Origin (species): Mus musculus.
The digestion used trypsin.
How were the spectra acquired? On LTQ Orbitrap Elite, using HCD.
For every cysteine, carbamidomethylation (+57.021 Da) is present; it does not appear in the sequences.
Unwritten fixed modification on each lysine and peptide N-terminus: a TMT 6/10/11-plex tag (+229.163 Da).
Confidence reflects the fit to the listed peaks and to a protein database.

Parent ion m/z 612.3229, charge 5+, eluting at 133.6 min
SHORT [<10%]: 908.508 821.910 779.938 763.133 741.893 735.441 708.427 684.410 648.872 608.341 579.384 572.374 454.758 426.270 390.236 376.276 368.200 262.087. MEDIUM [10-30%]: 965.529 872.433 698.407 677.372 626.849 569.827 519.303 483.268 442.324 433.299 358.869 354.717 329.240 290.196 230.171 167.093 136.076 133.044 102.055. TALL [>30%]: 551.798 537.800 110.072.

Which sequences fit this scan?
VLHEAEGHIVTCETNTGEVYRGK (firm)

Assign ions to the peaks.
imm(H) (110.072) | b8^2+ (551.798) | b2 (442.324) | tag ion (230.171) | b7 (965.529) | b7^2+ (483.268) | y9^2+ (626.849) | imm(Y) (136.076) | y8^2+ (569.827) | b4^2+ (354.717) | y10^2+ (677.372) | y7^2+ (519.303) | b1 (329.240) | b3^2+ (290.196) | imm(C(cam)) (133.044) | y2 (433.299) | imm(E) (102.055) | y13^2+ (872.433) | b9^2+ (608.341) | int(TC) (262.087) | b6 (908.508) | b10-H2O^2+ (648.872) | b4 (708.427) | b5^2+ (390.236) | b6^2+ (454.758) | b3 (579.384) | y12^2+ (821.910) | y4-NH3 (735.441) | y11^2+ (741.893) | b8^3+ (368.200) | y5^2+ (426.270) | y1 (376.276) | y3-NH3 (572.374)